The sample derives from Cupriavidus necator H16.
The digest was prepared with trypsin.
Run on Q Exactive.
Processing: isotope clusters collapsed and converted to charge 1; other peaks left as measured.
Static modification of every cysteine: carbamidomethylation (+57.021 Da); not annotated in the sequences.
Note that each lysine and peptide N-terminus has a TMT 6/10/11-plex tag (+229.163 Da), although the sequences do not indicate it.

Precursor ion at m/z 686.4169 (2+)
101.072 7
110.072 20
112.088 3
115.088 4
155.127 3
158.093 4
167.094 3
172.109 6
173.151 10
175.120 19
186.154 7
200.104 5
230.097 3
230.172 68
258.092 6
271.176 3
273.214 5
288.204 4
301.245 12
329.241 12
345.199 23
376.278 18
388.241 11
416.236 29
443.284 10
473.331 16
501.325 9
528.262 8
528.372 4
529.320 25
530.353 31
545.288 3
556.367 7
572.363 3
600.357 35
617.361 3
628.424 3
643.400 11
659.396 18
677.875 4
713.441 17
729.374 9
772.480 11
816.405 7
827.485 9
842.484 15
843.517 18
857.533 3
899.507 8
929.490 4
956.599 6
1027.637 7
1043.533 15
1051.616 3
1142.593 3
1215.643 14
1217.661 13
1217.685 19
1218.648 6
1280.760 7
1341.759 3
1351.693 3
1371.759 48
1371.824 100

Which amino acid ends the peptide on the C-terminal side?
Lysine, i.e. K.

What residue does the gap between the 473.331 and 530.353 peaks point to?
Peak-to-peak difference 57.022; matches glycine (G), residue mass 57.021.

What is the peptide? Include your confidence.
  DAIAIEGPK (99%)

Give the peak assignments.
m/z 230.17: whole tag
m/z 345.20: b1
m/z 376.28: y1
m/z 388.24: a2
m/z 416.24: b2
m/z 473.33: y2
m/z 501.33: a3
m/z 529.32: b3
m/z 530.35: y3
m/z 572.36: a4
m/z 600.36: b4
m/z 659.40: y4
m/z 713.44: b5
m/z 772.48: y5
m/z 842.48: b6
m/z 843.52: y6
m/z 899.51: b7
m/z 956.60: y7
m/z 1027.64: y8
m/z 1371.82: precursor

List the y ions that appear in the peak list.
y1, y2, y3, y4, y5, y6, y7 and y8.